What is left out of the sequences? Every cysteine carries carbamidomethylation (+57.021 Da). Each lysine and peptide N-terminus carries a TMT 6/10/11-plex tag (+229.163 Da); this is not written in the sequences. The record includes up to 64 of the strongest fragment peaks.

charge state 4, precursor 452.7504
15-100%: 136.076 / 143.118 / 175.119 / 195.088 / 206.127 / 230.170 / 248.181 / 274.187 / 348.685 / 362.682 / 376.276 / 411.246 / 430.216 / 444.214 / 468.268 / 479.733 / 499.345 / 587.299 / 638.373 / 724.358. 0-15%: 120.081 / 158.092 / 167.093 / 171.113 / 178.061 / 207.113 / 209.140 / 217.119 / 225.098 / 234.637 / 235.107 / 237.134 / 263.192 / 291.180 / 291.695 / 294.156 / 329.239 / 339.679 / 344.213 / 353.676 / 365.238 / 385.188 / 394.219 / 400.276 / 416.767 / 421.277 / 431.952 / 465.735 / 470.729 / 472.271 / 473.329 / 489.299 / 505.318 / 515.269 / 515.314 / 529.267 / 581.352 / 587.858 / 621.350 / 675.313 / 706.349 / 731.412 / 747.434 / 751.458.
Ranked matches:
#1 NQDHYAVLGLGHVR [0.99]
PTMs: only the fixed ones
Calculated monoisotopic mass: 1806.9692 Da
Precursor error: +1.8 ppm
Share of listed intensity explained: 73%
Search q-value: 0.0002
Protein match: DnaJ homolog subfamily C member 2 (DNAJC2, Q99543)
Protein positions: 86-99
Species: Homo sapiens
Precursor neutral mass: 1806.972 Da
Residues whose order the peaks leave open: none
Labelled peaks: 136.076 -> imm. Y, 143.118 -> AV-CO internal, 158.092 -> y1-NH3, 167.093 -> GH-CO internal, 171.113 -> AV internal, 175.119 -> y1, 195.088 -> GH internal, 206.127 -> y3++, 207.113 -> YA-CO internal, 209.140 -> HV-CO internal, 230.170 -> cleaved tag, 234.637 -> y4++, 235.107 -> YA internal, 237.134 -> HV internal, 274.187 -> y2, 291.180 -> y5++, 294.156 -> GHV internal, 344.213 -> b1, 353.676 -> b4-H2O++, 362.682 -> b4++, 394.219 -> y3-NH3, 411.246 -> y3, 444.214 -> b5++, 468.268 -> y4, 470.729 -> b6-H2O++, 472.271 -> b2, 479.733 -> b6++, 529.267 -> b7++, 581.352 -> y5, 587.299 -> b3, 621.350 -> y6-NH3, 638.373 -> y6, 706.349 -> b4-H2O, 724.358 -> b4, 751.458 -> y7

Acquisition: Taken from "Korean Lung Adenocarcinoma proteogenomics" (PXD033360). organism=Homo sapiens. Sample conditions: material: lung tissue; clinical group: never-smoker lung adenocarcinoma without EGFR or ALK alteration; extract: tryptic peptides, high-pH reversed-phase fraction, global proteome; fraction: 19. Proteolytic enzyme: trypsin. Mass spectrometer Q Exactive, fragmentation HCD.